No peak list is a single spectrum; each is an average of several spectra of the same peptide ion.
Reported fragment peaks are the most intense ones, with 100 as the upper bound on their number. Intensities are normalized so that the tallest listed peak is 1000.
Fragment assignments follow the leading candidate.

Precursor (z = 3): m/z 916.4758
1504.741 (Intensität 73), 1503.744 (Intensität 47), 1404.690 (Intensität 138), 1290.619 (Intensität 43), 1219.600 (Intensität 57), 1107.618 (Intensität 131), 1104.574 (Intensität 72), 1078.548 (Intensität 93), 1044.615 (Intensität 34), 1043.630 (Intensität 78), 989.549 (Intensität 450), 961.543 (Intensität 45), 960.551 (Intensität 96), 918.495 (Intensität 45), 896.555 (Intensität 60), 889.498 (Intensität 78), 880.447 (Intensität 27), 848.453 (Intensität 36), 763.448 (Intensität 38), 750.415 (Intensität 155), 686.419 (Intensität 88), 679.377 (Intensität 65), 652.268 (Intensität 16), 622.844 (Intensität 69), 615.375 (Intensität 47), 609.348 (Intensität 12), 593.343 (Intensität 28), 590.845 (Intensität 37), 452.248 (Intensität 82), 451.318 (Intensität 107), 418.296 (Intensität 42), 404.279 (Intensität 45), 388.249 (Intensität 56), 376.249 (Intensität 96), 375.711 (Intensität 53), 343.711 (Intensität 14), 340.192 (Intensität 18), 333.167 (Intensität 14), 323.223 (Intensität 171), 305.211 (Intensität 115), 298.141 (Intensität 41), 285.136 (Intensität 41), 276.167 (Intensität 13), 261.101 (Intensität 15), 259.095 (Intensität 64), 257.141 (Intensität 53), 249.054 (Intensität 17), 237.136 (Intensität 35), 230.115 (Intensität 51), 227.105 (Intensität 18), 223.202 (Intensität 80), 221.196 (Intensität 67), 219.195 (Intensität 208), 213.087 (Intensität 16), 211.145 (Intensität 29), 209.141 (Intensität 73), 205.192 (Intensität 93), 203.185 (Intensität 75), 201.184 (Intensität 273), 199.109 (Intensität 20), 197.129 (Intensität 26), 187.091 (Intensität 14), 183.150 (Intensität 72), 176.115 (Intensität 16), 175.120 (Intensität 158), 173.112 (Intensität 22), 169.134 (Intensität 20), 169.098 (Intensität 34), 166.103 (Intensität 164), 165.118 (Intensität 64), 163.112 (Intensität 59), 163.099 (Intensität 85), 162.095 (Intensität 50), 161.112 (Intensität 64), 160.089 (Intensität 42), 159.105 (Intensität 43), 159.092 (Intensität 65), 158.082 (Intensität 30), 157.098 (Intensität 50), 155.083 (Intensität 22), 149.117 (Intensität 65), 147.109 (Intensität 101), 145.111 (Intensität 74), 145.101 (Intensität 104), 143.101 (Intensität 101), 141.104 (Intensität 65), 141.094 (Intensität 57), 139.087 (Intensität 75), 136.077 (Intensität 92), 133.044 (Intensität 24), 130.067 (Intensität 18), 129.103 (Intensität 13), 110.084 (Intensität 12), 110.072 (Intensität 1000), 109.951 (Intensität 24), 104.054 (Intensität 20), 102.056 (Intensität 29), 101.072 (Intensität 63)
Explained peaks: y1 +R (175.120); y2 +T (276.167); y5 +AFV (593.343); y7 +AV (763.448); y9 +PE (989.549); y10 +D (1104.574); y11 +D (1219.600); y13 +NA (1404.690); y14 +V (1503.744); b1 +[iTRAQ8plex]-M[Oxidation] (452.248); b3 +VQ (679.377); b4 +A (750.415); b6 +PI (960.551); b7 +F (1107.618); b8++ +H (622.844); b3-CH4SO (615.375); b4-CH4SO (686.419); b6-CH4SO (896.555); b7-CH4SO (1043.630); int(PEA) (298.141); imm Q (101.072); imm E (102.056); imm M (104.054); imm H (110.072); whole tag (305.211); b6 isotope (961.543); y14 isotope (1504.741)
Top candidate: [iTRAQ8plex]-M[Oxidation]VQAPIFHVNADDPEAVAFVTR (confidence 99%)
Modifications: an iTRAQ 8-plex tag on the N-terminus and oxidation on M1
Monoisotopic mass: 2746.4055 Da
Source protein: 2-oxoglutarate dehydrogenase E1 component (sucA, P0AFG3)
Position in protein: 414-435
Stretches of unproven order: V2-Q3, P5-I6, N10-A11, P14-E15, A16-V17, A18-V20

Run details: The sample derives from Escherichia coli. Frag. method: HCD.